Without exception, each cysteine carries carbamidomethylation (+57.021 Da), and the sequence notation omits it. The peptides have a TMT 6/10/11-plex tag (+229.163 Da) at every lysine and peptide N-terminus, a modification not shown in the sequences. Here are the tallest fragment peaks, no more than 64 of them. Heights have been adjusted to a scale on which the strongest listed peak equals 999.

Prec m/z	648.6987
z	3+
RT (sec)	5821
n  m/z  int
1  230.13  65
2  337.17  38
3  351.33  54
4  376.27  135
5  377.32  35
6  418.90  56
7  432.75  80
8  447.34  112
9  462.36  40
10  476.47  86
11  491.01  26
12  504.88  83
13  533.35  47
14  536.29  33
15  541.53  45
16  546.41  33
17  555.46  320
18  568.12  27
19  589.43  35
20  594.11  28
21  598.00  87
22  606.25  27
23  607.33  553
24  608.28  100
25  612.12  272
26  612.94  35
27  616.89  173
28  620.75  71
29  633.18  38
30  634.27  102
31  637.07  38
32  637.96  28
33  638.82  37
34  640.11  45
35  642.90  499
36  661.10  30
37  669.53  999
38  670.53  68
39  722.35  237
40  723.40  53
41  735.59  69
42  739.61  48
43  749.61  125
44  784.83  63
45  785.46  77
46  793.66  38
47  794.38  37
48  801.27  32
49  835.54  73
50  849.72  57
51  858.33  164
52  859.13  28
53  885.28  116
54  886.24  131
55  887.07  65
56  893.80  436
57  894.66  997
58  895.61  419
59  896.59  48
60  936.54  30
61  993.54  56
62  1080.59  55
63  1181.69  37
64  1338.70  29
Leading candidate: NKYSGTLDCAK
Conf.: 0.99
Alternatives: none close
Chemical formula: C76[13C]12H145N18[15N]3O25S
Theoretical neutral mass: 1943.0755 Da
Error: -0.6 ppm
Share of listed intensity explained: 50%
Bond coverage: 9 of 10
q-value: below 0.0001
Order not shown by the fragments: N1-K2
What each peak is:
  376.27 y1
  447.34 y2
  607.33 y3
  722.35 y4
  835.54 y5
  936.54 y6
  993.54 y7
  1080.59 y8
  351.33 b2^2+
  432.75 b3^2+
  476.47 b4^2+
  504.88 b5^2+
  555.46 b6^2+
  612.12 b7^2+
  669.53 b8^2+
  749.61 b9^2+
  784.83 b10^2+
  642.90 precursor-H2O^3+
  377.32 y1 M+1
  608.28 y3 M+1
  723.40 y4 M+1

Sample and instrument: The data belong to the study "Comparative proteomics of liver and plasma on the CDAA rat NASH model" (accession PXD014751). The sample was obtained from Rattus norvegicus. Recorded for this sample: strain: Han Wistar (RjHan:WI); time: 12 weeks on diet; diet: CDAA and CSAA animals mixed in one TMT plex. Enzymatic digestion was performed using trypsin. MS2 spectra: CID, acquired on Orbitrap Fusion Lumos. The fragment scans are low resolution (about ±0.5 m/z).